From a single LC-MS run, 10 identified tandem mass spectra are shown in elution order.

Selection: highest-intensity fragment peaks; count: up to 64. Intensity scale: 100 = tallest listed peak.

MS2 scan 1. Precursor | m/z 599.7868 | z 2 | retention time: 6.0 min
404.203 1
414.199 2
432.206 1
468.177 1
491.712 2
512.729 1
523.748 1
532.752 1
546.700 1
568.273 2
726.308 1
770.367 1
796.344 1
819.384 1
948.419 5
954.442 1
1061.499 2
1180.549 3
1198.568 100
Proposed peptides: {"HLESEEANAAK": "high"}
Modified residues: none
Calculated monoisotopic mass: 1197.5626 Da
Bond coverage: 4 of 10
Neutral mass: 1197.559 Da
Peak assignments: 819.384 = y(8), 948.419 = y(9), 1061.499 = y(10), 796.344 = b(7), 1198.568 = parent

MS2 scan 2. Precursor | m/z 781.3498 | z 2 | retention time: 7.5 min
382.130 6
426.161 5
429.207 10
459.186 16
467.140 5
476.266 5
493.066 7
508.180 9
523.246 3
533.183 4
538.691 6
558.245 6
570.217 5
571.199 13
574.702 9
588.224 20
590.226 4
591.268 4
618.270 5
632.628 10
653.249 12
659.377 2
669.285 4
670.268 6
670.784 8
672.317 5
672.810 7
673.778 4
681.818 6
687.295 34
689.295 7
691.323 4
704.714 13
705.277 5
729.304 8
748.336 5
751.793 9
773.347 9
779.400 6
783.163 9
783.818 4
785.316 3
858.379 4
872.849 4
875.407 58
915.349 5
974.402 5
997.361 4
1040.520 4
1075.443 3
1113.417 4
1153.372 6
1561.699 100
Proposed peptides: {"SNQEEVPSTGEEQK": "high"}
Modified residues: none
Calculated monoisotopic mass: 1560.6904 Da
Bond coverage: 4 of 13
Neutral mass: 1560.685 Da
Peak assignments: 691.323 = y(6), 875.407 = y(8), 459.186 = b(4), 588.224 = b(5), 687.295 = b(6), 858.379 = y(8)-NH3, 429.207 = y(8)-H2O 2+, 570.217 = b(5)-H2O, 571.199 = b(5)-NH3, 669.285 = b(6)-H2O, 670.268 = b(6)-NH3, 1561.699 = parent

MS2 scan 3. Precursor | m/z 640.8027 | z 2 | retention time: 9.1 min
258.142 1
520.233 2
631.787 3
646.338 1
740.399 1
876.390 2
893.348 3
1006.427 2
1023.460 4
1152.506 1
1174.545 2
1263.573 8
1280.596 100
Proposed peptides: {"KEFDDEELQK": "high"}
Modified residues: none
Calculated monoisotopic mass: 1279.5932 Da
Bond coverage: 7 of 9
Neutral mass: 1279.591 Da
Peak assignments: 646.338 = y(5), 876.390 = y(7), 1023.460 = y(8), 1152.506 = y(9), 258.142 = b(2), 520.233 = b(4), 893.348 = b(7), 1006.427 = b(8), 631.787 = parent-H2O 2+, 1280.596 = parent

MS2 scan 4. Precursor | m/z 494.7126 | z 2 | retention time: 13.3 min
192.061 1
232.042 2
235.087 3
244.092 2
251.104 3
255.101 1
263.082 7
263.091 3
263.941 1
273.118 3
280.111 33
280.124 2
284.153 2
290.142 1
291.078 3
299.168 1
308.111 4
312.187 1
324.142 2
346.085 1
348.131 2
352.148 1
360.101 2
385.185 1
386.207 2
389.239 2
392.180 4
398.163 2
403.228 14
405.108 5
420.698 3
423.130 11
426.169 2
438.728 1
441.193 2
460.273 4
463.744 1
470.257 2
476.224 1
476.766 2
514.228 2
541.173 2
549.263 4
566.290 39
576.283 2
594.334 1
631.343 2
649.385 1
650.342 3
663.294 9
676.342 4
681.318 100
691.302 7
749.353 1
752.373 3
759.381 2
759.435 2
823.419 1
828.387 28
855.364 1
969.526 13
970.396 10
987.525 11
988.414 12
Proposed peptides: {"C(cam)FDYIDR": "very high"}
Modified residues: carbamidomethylation on C1
Calculated monoisotopic mass: 987.4120 Da
Bond coverage: 5 of 6
Neutral mass: 987.411 Da
Peak assignments: 290.142 = y(2), 403.228 = y(3), 566.290 = y(4), 681.318 = y(5), 828.387 = y(6), 423.130 = b(3), 273.118 = y(2)-NH3, 386.207 = y(3)-NH3, 549.263 = y(4)-NH3, 280.111 = a(2), 988.414 = parent, 392.180 = internal-DYI

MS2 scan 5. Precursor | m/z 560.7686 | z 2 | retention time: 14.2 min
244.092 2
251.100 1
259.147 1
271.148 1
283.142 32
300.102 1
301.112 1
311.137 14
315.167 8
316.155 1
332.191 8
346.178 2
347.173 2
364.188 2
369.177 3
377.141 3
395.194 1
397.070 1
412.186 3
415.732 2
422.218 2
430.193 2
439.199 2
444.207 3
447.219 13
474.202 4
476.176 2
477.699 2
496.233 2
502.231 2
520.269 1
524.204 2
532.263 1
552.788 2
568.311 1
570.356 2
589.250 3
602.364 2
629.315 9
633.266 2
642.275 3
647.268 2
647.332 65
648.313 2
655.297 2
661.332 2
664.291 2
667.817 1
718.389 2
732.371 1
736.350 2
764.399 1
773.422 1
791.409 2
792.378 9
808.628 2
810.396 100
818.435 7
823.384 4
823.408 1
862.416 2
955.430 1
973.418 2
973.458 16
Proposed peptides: {"FYYSLDQGK": "very high"}
Modified residues: none
Calculated monoisotopic mass: 1119.5237 Da
Bond coverage: 5 of 8
Neutral mass: 1119.523 Da
Peak assignments: 332.191 = y(3), 447.219 = y(4), 647.332 = y(6), 810.396 = y(7), 973.458 = y(8), 311.137 = b(2), 474.202 = b(3), 315.167 = y(3)-NH3, 430.193 = y(4)-NH3, 792.378 = y(7)-H2O, 283.142 = a(2), 244.092 = internal-DQ, 251.100 = internal-YS, 301.112 = internal-DQG, 364.188 = internal-YSL, 444.207 = internal-SLDQ

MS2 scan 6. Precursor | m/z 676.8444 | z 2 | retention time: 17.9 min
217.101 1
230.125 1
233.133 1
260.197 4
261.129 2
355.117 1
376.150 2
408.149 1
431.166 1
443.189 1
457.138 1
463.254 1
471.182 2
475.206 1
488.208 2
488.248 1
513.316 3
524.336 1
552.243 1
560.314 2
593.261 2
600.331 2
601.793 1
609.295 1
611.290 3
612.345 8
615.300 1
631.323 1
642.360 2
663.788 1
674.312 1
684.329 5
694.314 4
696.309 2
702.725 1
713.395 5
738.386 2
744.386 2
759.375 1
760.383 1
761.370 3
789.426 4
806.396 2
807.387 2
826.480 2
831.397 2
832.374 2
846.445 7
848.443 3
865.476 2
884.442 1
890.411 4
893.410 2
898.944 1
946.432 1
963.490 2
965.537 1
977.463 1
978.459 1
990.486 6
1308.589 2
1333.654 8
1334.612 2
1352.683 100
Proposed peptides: {"SERDPVFFDLK": "high"}
Modified residues: none
Calculated monoisotopic mass: 1351.6772 Da
Bond coverage: 5 of 10
Neutral mass: 1351.674 Da
Peak assignments: 260.197 = y(2), 865.476 = y(7), 488.208 = b(4), 684.329 = b(6), 831.397 = b(7), 978.459 = b(8), 848.443 = y(7)-NH3, 963.490 = y(8)-NH3, 471.182 = b(4)-NH3, 1352.683 = parent

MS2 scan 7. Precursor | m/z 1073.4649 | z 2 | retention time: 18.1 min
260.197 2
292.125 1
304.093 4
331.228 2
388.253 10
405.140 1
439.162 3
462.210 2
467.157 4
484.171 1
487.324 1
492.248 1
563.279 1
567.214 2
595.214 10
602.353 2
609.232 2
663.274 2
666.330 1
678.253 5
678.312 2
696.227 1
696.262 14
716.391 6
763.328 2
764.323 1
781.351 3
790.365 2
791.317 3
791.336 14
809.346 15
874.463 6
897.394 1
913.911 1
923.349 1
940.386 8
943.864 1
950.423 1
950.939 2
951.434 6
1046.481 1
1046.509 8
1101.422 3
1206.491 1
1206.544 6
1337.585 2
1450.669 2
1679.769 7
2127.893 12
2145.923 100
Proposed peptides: {"DMGYQTLMC(cam)GDGTNDVGALK": "very high"}
Modified residues: carbamidomethylation on C9
Calculated monoisotopic mass: 2144.9177 Da
Bond coverage: 15 of 19
Neutral mass: 2144.915 Da
Peak assignments: 260.197 = y(2), 331.228 = y(3), 388.253 = y(4), 487.324 = y(5), 602.353 = y(6), 716.391 = y(7), 874.463 = y(9), 1046.509 = y(11), 1206.544 = y(12), 1337.585 = y(13), 1450.669 = y(14), 1679.769 = y(16), 950.423 = y(18) 2+, 304.093 = b(3), 467.157 = b(4), 595.214 = b(5), 696.262 = b(6), 809.346 = b(7), 940.386 = b(8), 678.253 = b(6)-H2O, 791.336 = b(7)-H2O, 923.349 = b(8)-NH3, 439.162 = a(4), 781.351 = a(7), 2145.923 = parent

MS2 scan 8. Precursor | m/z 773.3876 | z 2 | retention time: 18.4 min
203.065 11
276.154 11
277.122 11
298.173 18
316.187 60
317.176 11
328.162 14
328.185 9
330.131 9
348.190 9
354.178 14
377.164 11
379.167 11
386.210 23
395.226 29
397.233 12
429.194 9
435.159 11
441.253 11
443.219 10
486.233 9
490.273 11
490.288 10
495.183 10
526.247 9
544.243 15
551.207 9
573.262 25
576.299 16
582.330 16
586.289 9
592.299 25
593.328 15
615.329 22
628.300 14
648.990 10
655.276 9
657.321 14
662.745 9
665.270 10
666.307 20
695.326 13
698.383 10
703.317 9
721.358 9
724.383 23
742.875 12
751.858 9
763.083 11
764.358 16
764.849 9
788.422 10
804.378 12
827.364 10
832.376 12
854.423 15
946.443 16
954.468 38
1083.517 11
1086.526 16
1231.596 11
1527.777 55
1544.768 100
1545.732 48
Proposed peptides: {"TLTFETETEVTFK": "high"}
Modified residues: none
Calculated monoisotopic mass: 1544.7610 Da
Bond coverage: 5 of 12
Neutral mass: 1544.761 Da
Peak assignments: 395.226 = y(3), 724.383 = y(6), 954.468 = y(8), 1083.517 = y(9), 316.187 = b(3), 592.299 = b(5), 354.178 = y(6)-NH3 2+, 657.321 = y(11)-H2O 2+, 298.173 = b(3)-H2O, 804.378 = b(7)-H2O, 348.190 = internal-VTF

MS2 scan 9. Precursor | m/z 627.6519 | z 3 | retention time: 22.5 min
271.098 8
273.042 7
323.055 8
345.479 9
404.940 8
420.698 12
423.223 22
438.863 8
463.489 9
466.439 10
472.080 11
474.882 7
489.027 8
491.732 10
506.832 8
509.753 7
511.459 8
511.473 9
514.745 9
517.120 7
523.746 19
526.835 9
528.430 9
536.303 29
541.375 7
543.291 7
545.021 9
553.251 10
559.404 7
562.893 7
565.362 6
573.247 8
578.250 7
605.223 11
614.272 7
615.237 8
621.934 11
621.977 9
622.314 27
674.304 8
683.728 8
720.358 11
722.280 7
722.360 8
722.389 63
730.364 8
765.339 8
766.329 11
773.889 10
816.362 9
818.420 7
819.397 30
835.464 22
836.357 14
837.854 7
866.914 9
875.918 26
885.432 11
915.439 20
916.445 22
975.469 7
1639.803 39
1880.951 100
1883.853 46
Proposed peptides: {"IQTVKDDDMLWIFEK": "very high"}
Modified residues: none
Calculated monoisotopic mass: 1879.9390 Da
Bond coverage: 7 of 14
Neutral mass: 1879.934 Da
Peak assignments: 423.223 = y(3), 536.303 = y(4), 722.389 = y(5), 835.464 = y(6), 720.358 = y(11) 2+, 1639.803 = y(13), 915.439 = b(8), 523.746 = b(9) 2+, 875.918 = y(14)-NH3 2+, 514.745 = b(9)-H2O 2+, 621.977 = parent-NH3 3+, 1880.951 = parent, 916.445 = b(8) 13C

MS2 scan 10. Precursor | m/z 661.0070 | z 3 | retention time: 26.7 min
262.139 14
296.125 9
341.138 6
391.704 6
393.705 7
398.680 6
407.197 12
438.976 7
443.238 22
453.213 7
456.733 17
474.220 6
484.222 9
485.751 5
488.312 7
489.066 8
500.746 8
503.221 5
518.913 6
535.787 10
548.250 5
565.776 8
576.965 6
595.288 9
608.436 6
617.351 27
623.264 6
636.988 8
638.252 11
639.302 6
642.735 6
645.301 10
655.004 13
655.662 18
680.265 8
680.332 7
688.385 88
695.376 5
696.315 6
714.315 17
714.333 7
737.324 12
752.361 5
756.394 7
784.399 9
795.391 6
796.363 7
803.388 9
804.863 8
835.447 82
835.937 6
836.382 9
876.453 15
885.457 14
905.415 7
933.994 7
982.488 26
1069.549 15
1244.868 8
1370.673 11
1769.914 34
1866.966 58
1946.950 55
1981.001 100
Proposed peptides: {"NPTTYHVVSFFAELLDK": "very high"}
Modified residues: none
Calculated monoisotopic mass: 1979.9993 Da
Bond coverage: 11 of 16
Neutral mass: 1979.999 Da
Peak assignments: 262.139 = y(2), 488.312 = y(4), 617.351 = y(5), 688.385 = y(6), 835.447 = y(7), 1069.549 = y(9), 784.399 = y(13) 2+, 1769.914 = y(15), 885.457 = y(15) 2+, 1866.966 = y(16), 933.994 = y(16) 2+, 714.315 = b(6), 407.197 = b(7) 2+, 456.733 = b(8) 2+, 876.453 = y(15)-H2O 2+, 296.125 = b(3)-NH3, 696.315 = b(6)-H2O, 795.391 = b(7)-H2O, 796.363 = b(7)-NH3, 398.680 = b(7)-NH3 2+, 655.004 = parent-H2O 3+, 1981.001 = parent, 453.213 = internal-SFFA, 503.221 = internal-TTYH

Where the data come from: Species sampled: Saccharomyces cerevisiae. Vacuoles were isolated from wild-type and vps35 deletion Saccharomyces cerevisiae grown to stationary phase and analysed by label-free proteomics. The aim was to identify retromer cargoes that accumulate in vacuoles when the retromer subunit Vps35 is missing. Recorded for this sample: strain: BY4741; material: isolated vacuoles; genotype: vps35 deletion; time: stationary phase. The proteins had been digested by trypsin. Acquisition instrument: timsTOF Pro.